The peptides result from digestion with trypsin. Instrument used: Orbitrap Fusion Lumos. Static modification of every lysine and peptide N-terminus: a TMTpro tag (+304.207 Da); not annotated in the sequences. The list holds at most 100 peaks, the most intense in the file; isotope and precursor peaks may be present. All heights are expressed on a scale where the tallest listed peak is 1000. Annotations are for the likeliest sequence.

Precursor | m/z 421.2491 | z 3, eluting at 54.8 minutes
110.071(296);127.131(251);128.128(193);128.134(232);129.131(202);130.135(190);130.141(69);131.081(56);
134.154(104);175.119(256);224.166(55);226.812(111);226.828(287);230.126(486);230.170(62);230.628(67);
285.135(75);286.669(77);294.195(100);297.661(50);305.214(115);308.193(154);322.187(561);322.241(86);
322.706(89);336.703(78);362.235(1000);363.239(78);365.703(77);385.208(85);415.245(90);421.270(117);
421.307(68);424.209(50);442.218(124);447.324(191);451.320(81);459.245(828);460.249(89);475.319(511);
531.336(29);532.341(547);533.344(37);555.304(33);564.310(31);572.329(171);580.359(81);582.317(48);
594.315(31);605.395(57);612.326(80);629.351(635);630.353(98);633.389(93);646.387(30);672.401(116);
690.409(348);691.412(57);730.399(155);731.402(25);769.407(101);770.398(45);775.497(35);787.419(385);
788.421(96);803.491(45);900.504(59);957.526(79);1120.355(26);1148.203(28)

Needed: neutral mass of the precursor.
By the relation M = (m/z − 1.00728) × 3, M is 1260.725 Da.

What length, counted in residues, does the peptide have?
Peptide length = 9 residues.

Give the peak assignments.
175.119 → y1 +R
322.187 → y2 +F
459.245 → y3 +H
230.126 → y3++
572.329 → y4 +L
286.669 → y4++
629.351 → y5 +G
730.399 → y6 +T
365.703 → y6++
787.419 → y7 +G
900.504 → y8 +I
362.235 → b1 +G
475.319 → b2 +I
532.341 → b3 +G
633.389 → b4 +T
690.409 → b5 +G
803.491 → b6 +L
442.218 → y3-NH3
555.304 → y4-NH3
612.326 → y5-NH3
769.407 → y7-H2O
770.398 → y7-NH3
385.208 → y7-H2O++
672.401 → b5-H2O
447.324 → a2
605.395 → a4
775.497 → a6
415.245 → p-H2O+++
285.135 → internal HF
110.071 → immonium H
305.214 → intact tag
127.131 → reporter
128.128 → reporter
128.134 → reporter
129.131 → reporter
130.135 → reporter
130.141 → reporter
134.154 → reporter
230.628 → y3++ isotope
363.239 → b1 isotope
460.249 → y3 isotope
533.344 → b3 isotope
630.353 → y5 isotope
691.412 → b5 isotope
731.402 → y6 isotope
788.421 → y7 isotope

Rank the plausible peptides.
1. GIGTGLHFR (99%)

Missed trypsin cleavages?
No, none.